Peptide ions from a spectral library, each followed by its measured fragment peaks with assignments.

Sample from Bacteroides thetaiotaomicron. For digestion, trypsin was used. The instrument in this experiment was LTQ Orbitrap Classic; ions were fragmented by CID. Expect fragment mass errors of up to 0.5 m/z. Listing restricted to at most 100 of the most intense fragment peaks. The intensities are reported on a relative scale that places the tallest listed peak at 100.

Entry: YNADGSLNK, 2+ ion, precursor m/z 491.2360
147.1; 2 [y1]
226.2; 1
233.2; 6
244.1; 1
246.3; 1
250.2; 2
261.1; 13 [b2-NH3 or y2]
278.1; 37 [b2]
279.1; 2
331.2; 1
349.2; 12 [b3]
350.2; 1 [b3 M+1]
374.3; 3 [y3]
375.3; 2
447.2; 7 [b4-NH3]
448.3; 1 [b4-NH3 M+1]
461.4; 3 [y4]
464.2; 9 [b4]
465.2; 3 [b4 M+1]
472.3; 1
473.8; 17
474.4; 6
482.6; 66 [prec-H2O++]
483.4; 8
504.3; 1
518.4; 23 [y5]
519.4; 4 [y5 M+1]
521.3; 1 [b5]
573.2; 2
608.2; 2
633.4; 30 [y6]
634.4; 4 [y6 M+1]
686.3; 4 [y7-H2O]
687.3; 1
704.4; 100 [y7]
705.4; 15 [y7 M+1]
721.4; 1
746.4; 1
783.4; 1
800.3; 1
801.4; 4 [y8-NH3]
817.4; 1
818.4; 11 [y8]
819.4; 3 [y8 M+1]
829.5; 2
835.4; 2
836.4; 3
ID confidence: very high

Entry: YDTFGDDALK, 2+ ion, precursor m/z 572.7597
175.1; 1
233.2; 3
251.1; 2 [a2]
279.1; 8 [b2]
374.1; 1
380.1; 4 [b3]
382.4; 1
399.3; 1
403.3; 2
424.9; 11 [y8-H2O++]
426.1; 1
433.7; 3 [y8++]
446.3; 1
450.2; 1
454.2; 1
471.7; 2
472.5; 1
481.4; 2
493.2; 2
494.3; 1
499.2; 2
508.2; 1
509.1; 4 [b4-H2O]
521.1; 4
522.2; 1
527.2; 3 [b4]
528.4; 2
529.3; 1
537.4; 2
542.2; 4
543.0; 2
545.6; 1
548.3; 2
550.1; 2
551.1; 1
554.5; 14
555.5; 8
556.9; 6
557.9; 3
559.2; 2
559.9; 4
560.7; 2
561.4; 2
563.7; 100 [prec-H2O++]
564.5; 8
565.9; 2
605.4; 10
606.4; 2
618.4; 16 [y6]
699.3; 1
722.4; 2
736.4; 1
740.2; 1
741.2; 2
752.3; 4
753.5; 1
765.4; 10 [y7]
814.4; 1
848.5; 1
866.4; 23 [y8]
867.5; 2 [y8 M+1]
883.6; 1
899.5; 1
980.5; 2 [b9-H2O]
981.5; 2
998.4; 3 [b9]
ID confidence: very high

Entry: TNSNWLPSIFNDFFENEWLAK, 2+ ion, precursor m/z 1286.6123
517.4; 2 [y4]
568.3; 1
585.2; 1
586.3; 2 [b5-NH3]
603.3; 3 [b5]
636.4; 1
646.4; 1 [y5]
654.4; 1
663.4; 1
664.4; 3
671.4; 1
680.3; 1
681.4; 7
682.4; 5
698.4; 8 [b6-H2O]
699.4; 12 [b6-NH3]
700.4; 2 [b6-NH3 M+1]
716.3; 9 [b6]
717.5; 2 [b6 M+1]
760.4; 2 [y6]
889.5; 2 [y7]
929.1; 3 [y15++]
978.5; 4
979.5; 2
985.6; 3
995.4; 3 [b9-H2O]
996.5; 6 [b9-NH3]
997.6; 1 [b9-NH3 M+1]
1013.5; 5 [b9]
1036.5; 4 [y8]
1037.6; 1 [y8 M+1]
1078.6; 2
1135.7; 3 [y18++]
1143.5; 2 [b10-NH3]
1160.7; 2
1179.4; 3 [y19++]
1183.5; 4 [y9]
1184.7; 2 [y9 M+1]
1260.3; 1
1269.1; 2
1269.8; 4
1389.6; 2 [b12]
1412.7; 8 [y11]
1413.7; 3 [y11 M+1]
1519.7; 1 [b13-NH3]
1536.7; 1 [b13]
1559.7; 26 [y12]
1560.7; 11 [y12 M+1]
1672.8; 2 [y13]
1673.8; 1 [y13 M+1]
1710.8; 2
1759.8; 3 [y14]
1812.8; 1
1838.9; 3 [y15-H2O]
1839.9; 3
1841.1; 1
1856.9; 100 [y15]
1857.9; 49 [y15 M+1]
1970.1; 14 [y16]
1971.1; 7 [y16 M+1]
ID confidence: very high

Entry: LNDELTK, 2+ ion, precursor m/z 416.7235
129.1; 2 [y1-H2O]
130.1; 2 [y1-NH3]
136.1; 1
143.2; 1
147.1; 7 [y1]
175.1; 5
183.2; 4
194.2; 1
197.2; 1
200.2; 1
211.1; 8 [b2-NH3]
214.2; 4
228.2; 16 [b2]
230.1; 2
246.3; 2
248.2; 10 [y2]
276.2; 5
283.2; 11
284.2; 2
288.2; 17
289.3; 2
311.1; 10
312.1; 1
313.1; 2
316.8; 1
321.3; 1
322.1; 1
328.2; 2
330.6; 3
331.5; 1
343.1; 3 [b3]
360.1; 1
361.3; 4 [y3]
366.5; 7
367.3; 1
372.1; 1
381.3; 1
382.3; 4
385.1; 3
394.4; 5
395.7; 1
398.5; 8
399.3; 26
400.4; 3
403.2; 1
404.5; 2
407.1; 49
408.2; 100 [prec-H2O++]
409.1; 3
410.2; 2
437.1; 1
454.6; 1
455.3; 3 [b4-NH3]
472.3; 2 [b4]
490.5; 5
519.4; 6
521.3; 33
522.3; 6
531.4; 1
539.3; 1
540.2; 2
550.2; 1
552.4; 3
557.4; 4
558.5; 1
567.5; 3
568.3; 3
585.3; 3 [b5]
587.5; 1
605.4; 84 [y5]
606.4; 2 [y5 M+1]
617.8; 1
618.5; 7
619.5; 2
651.4; 5
659.6; 1
660.5; 3
661.4; 2
668.4; 6 [b6-H2O]
669.3; 5
684.6; 2
685.5; 2
686.5; 3 [b6]
701.4; 1
702.4; 8 [y6-NH3]
703.4; 1 [y6-NH3 M+1]
719.4; 40 [y6]
729.3; 1
730.4; 3
732.7; 1
ID confidence: very high